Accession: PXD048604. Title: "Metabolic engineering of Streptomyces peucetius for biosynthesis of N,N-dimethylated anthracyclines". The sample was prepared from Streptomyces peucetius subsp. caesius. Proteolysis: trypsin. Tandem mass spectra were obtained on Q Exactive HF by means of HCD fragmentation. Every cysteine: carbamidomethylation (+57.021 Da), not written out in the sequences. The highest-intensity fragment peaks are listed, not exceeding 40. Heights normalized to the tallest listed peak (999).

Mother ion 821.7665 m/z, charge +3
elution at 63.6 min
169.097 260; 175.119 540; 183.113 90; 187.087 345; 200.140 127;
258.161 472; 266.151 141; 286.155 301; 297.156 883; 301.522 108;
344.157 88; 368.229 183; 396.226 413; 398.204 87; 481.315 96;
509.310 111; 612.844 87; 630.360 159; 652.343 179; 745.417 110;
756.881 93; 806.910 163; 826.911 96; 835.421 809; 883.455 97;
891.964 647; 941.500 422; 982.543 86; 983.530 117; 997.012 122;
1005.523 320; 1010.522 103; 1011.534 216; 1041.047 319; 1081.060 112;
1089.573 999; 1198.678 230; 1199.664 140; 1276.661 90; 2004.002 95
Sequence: VWPAQVLGTYCLGGTLTSRLDR
Conf.: highly likely
Alternatives: n/a
Precursor mass error: +1.5 ppm
Explained intensity: 70%
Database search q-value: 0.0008
Observed mass: 2462.278 Da
Residues whose order the peaks leave open: V1-W2, T9-D21
Peak labels: 169.10 (int PA), 175.12 (y1), 258.16 (a2), 286.16 (b2), 297.16 (int PAQ), 396.23 (int PAQV), 509.31 (int PAQVL), 806.91 (y14(2+)), 826.91 (y15-NH3(2+)), 835.42 (y15(2+)), 883.46 (y16-NH3(2+)), 891.96 (y16(2+)), 941.50 (y17(2+)), 997.01 (y18-NH3(2+)), 1005.52 (y18(2+)), 1041.05 (y19(2+)), 1081.06 (y20-NH3(2+)), 1089.57 (y20(2+))